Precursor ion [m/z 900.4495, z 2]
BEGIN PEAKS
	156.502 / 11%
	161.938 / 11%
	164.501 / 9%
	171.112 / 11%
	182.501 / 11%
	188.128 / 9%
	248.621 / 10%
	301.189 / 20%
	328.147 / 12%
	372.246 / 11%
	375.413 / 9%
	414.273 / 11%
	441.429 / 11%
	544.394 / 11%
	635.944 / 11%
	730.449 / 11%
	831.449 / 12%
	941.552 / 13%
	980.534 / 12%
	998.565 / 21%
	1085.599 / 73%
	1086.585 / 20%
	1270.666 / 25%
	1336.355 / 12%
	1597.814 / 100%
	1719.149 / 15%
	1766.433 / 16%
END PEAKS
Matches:
1. MAPTENASGGGNSVILGPK [0.90]
Modified residues: none | Chemical formula: C75H126N22O27S | Calculated monoisotopic mass: 1798.8883 Da | Share of listed intensity explained: 57% | Cleavages seen: 7 of 18 | Organism: Caenorhabditis elegans | Measured neutral mass: 1798.884 Da | Order taken from the database: M1-A2, P3-E5, N6-A7, G10-I15, G17-K19
Fragment assignments:
301.189  y3
414.273  y4
941.552  y10
998.565  y11
1085.599  y12
1270.666  y14
1597.814  y17
980.534  y11-H2O
171.112  LG internal

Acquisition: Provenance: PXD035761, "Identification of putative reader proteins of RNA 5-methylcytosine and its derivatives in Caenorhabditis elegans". Origin (species): Caenorhabditis elegans. Sample details: material: whole worm lysate, RNA bait pulldown; time: gravid adult; medium: NGM plates with E. coli HB101. Proteins were digested with trypsin. The data come from Q Exactive. Processing: isotope clusters collapsed and converted to charge 1; other peaks left as measured.